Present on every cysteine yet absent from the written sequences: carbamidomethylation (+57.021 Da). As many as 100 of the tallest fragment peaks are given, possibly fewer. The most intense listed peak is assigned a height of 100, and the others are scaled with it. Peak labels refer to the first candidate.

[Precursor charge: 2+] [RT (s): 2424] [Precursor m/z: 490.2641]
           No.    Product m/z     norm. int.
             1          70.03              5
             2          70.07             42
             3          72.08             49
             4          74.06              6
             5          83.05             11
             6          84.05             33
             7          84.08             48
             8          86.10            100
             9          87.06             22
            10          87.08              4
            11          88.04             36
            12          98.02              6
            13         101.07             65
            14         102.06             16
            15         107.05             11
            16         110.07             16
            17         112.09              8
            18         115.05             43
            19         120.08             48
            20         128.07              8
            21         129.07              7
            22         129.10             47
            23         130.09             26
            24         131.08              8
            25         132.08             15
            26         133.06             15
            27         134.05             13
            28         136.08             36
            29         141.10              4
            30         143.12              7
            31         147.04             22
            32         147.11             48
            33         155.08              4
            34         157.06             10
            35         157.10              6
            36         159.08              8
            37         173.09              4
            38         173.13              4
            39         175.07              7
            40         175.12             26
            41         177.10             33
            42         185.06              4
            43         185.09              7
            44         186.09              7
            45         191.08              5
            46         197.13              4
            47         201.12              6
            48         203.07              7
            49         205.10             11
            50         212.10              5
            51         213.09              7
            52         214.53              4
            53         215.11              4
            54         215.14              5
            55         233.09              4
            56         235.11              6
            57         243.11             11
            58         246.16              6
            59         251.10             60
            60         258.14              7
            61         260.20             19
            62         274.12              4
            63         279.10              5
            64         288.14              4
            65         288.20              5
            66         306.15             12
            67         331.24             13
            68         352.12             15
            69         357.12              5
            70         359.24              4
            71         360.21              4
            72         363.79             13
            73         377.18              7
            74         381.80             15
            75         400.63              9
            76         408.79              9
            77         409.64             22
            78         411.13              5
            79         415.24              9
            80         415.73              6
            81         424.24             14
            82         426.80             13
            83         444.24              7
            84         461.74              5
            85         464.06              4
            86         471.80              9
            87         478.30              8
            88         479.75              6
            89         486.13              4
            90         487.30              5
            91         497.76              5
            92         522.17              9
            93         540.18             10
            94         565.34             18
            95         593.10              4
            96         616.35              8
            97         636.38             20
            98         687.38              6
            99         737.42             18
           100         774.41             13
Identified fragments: T immonium 74.06, Q-NH3 immonium 84.05, K-NH3 immonium 84.08, L/I immonium 86.10, a2 87.06, Q immonium 101.07, b2 115.05, F immonium 120.08, y1-H2O 129.10, y1-NH3 130.09, y1 147.11, a3 215.11, b3 243.11, y2 260.20, int. ASF-H2O 288.14, int. ASF 306.15, y3 331.24, y7-H2O^2+ 360.21, int. ASFA 377.18, y8-H2O^2+ 424.24, y4 478.30, y5 565.34, y6 636.38, y7 737.42
ID: GGQTASFALK 0.99
Calculated mass: 978.5134 Da | Error: +0.2 ppm | Intensity explained: 44% | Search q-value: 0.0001 | Protein's organism: Homo sapiens | Order taken from the database: none

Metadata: The sample comes from Homo sapiens. The sample: time: 7 h; method: label-free. The digest was prepared with trypsin. Ion dissociation was performed by HCD.